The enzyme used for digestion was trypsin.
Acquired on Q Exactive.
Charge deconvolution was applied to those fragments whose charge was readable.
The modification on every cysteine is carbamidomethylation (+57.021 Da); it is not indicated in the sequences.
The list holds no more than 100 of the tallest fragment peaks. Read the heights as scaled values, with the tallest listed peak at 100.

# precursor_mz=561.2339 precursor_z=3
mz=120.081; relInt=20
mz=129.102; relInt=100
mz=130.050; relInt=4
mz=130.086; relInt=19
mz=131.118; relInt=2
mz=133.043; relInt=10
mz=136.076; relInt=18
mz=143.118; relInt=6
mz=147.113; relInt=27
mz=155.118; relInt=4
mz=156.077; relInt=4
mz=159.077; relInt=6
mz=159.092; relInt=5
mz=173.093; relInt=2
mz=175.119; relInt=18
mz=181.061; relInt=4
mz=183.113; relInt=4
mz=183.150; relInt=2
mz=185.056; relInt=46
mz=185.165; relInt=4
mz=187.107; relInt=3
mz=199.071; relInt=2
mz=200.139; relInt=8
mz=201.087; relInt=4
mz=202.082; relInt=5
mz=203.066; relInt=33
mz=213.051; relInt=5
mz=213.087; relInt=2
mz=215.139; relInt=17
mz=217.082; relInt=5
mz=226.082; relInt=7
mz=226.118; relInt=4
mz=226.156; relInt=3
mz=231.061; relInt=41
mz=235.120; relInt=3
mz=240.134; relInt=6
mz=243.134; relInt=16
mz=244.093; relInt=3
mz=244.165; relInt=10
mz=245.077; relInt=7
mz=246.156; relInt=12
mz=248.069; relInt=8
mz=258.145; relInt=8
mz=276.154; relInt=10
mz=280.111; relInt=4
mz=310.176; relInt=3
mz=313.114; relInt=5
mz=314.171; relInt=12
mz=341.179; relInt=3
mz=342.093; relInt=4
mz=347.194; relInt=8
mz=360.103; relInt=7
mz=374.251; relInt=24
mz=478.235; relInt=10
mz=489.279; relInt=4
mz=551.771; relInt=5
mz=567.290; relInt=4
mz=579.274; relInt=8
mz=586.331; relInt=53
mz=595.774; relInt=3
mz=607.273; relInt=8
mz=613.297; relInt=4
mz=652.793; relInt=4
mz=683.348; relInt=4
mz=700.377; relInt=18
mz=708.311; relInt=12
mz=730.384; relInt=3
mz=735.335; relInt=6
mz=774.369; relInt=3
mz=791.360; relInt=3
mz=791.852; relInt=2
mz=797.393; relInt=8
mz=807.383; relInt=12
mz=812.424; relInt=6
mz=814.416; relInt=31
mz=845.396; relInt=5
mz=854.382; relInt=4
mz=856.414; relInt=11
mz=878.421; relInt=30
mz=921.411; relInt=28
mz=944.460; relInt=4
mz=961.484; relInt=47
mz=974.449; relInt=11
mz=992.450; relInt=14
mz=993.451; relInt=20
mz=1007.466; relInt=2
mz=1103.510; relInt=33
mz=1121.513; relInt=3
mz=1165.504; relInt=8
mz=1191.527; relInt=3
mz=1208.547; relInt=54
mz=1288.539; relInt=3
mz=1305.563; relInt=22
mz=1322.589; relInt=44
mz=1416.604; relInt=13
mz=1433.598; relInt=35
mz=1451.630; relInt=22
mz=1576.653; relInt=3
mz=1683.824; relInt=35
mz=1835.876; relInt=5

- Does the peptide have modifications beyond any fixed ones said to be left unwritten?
  None to report.

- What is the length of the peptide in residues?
  The peptide has 14 residues.

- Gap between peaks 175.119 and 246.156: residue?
  The interval measures 71.037 and matches alanine (A), residue mass 71.037.

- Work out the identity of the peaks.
  175.12 y1+ +R, 246.16 y2+ +A, 374.25 y3+ +K, 489.28 y4+ +D, 586.33 y5+ +P, 700.38 y6+ +N, 814.42 y7+ +N, 961.48 y8+ +F, 1121.51 y9+ +C, 1208.55 y10+ +S, 1322.59 y11+ +N, 1451.63 y12+ +E, 231.06 b2+ +DD, 360.10 b3+ +E, 683.35 y6-NH3+, 797.39 y7-NH3+, 944.46 y8-NH3+, 1103.51 y9-H2O+, 1191.53 y10-NH3+, 595.77 y10-H2O++, 1305.56 y11-NH3+, 652.79 y11-H2O++, 213.05 b2-H2O+, 342.09 b3-H2O+, 203.07 a2+, 200.14 KA internal, 202.08 NS internal, 213.09 PD internal, 217.08 DE-CO internal, 226.08 EN-H2O internal, 244.09 EN internal, 245.08 DE internal, 248.07 SC internal, 341.18 PDK internal, 120.08 immonium F, 133.04 immonium C(cam)

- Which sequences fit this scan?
  * DDENSCFNNPDKAR (confident)

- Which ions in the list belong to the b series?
  b2 and b3.

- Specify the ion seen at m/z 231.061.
  m/z 231.061 is labelled b2+, which refers to the first 2 residues (DD), charge 1+.